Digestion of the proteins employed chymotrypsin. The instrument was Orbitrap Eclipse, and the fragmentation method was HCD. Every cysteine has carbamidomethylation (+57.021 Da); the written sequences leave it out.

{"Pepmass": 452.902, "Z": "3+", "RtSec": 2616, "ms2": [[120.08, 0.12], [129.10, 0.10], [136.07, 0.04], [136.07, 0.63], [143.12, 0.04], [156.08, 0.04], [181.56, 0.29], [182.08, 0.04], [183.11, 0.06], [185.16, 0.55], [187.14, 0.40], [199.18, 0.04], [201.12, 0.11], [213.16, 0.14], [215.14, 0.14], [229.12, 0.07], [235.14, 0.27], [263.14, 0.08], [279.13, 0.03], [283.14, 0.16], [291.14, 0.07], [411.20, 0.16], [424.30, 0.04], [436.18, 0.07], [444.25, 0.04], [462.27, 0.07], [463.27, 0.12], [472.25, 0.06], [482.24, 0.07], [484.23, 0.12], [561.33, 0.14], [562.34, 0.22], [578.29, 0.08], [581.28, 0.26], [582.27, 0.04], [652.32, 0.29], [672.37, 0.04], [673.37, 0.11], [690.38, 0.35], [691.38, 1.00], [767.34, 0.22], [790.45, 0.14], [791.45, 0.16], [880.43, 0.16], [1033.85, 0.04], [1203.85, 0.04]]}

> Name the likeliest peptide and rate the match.
YVTIIDAPGHRD 0.99

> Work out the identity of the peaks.
484.23 = y4+; 581.28 = y5+; 291.14 = y5++; 652.32 = y6+; 767.34 = y7+; 880.43 = y8+; 263.14 = b2+; 235.14 = a2+; 136.07 = imm(Y)

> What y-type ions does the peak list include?
y4, y5, y6, y7 and y8.